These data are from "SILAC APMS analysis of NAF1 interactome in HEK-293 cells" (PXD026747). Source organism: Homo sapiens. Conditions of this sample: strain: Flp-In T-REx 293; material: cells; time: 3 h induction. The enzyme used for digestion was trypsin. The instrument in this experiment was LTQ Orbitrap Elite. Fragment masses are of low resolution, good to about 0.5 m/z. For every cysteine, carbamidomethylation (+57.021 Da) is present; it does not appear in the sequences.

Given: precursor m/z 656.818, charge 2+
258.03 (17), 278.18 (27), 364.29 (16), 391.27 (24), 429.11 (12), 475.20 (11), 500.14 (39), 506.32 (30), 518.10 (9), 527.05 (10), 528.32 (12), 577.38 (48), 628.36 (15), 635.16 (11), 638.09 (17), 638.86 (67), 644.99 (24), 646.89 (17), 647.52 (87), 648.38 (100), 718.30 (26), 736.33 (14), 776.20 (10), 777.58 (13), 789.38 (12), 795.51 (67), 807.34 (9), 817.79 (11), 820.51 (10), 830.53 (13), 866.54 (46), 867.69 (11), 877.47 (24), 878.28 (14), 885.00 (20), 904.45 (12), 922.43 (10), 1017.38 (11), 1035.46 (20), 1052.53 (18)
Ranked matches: {"EMGEAFAADIPR[Label:13C(6)]": "almost certain"}
Monoisotopic mass: 1311.6225 Da
Bonds covered: 8 of 11
Precursor neutral mass: 1311.621 Da
Order not shown by the fragments: E1-M2, G3-E4, P11-R12
Ion assignments:
| m/z | ion |
|---|---|
| 278.18 | y2 |
| 391.27 | y3 |
| 429.11 | b4-H2O |
| 500.14 | b5-H2O |
| 506.32 | y4 |
| 527.05 | y10++ |
| 577.38 | y5 |
| 647.52 | parent-H2O++ |
| 648.38 | y6 |
| 718.30 | b7-H2O |
| 736.33 | b7 |
| 789.38 | b8-H2O |
| 795.51 | y7 |
| 807.34 | b8 |
| 866.54 | y8 |
| 867.69 | y8 M+1 |
| 904.45 | b9-H2O |
| 922.43 | b9 |
| 1017.38 | b10-H2O |
| 1035.46 | b10 |
| 1052.53 | y10 |